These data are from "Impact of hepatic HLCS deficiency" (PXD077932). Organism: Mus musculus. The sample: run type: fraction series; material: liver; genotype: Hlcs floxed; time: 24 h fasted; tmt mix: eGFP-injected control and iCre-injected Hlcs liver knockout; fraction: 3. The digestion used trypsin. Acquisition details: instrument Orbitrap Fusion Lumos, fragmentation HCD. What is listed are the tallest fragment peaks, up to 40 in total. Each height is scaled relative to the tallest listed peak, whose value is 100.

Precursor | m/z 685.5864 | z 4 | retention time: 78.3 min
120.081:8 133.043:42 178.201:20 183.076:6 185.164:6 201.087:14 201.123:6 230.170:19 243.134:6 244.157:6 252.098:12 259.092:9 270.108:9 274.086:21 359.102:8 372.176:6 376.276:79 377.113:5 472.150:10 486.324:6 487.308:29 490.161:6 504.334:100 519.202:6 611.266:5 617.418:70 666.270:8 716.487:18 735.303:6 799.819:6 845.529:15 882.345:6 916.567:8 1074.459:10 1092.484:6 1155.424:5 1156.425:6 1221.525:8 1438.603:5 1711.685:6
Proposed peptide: [+42.0106]-AC[+57.0215]SEFSFHM[+15.9949]PSLEELAEVLQK[+229.1629]
Assignment confidence: 90%
Modifications: acetylation on the N-terminus, carbamidomethylation on C2, oxidation on M9 and a TMT 6/10/11-plex tag on K21
Chemical formula: C118[13C]4H188N27[15N]O39S2
Share of listed intensity explained: 82%
Protein match: Ester hydrolase C11orf54 homolog (Q91V76)
Organism: Mus musculus
Measured neutral mass: 2738.316 Da
Explained peaks: imm(F) = 120.081, imm(C(cam)) = 133.043, internal AE-18 = 183.076, internal AE = 201.087, internal SL = 201.123, whole tag = 230.170, internal LE = 243.134, y2-17^2 = 244.157, internal EE = 259.092, b2 = 274.086, internal C[+57.0215]SE-18 = 359.102, internal LEE = 372.176, y1 = 376.276, internal C[+57.0215]SE = 377.113, b4-18 = 472.150, y2-18 = 486.324, y2-17 = 487.308, b4 = 490.161, y2 = 504.334, internal SFHM[+15.9949] = 519.202, y3 = 617.418, y4 = 716.487, y5 = 845.529, y6 = 916.567, b9 = 1155.424, b9 M+1 = 1156.425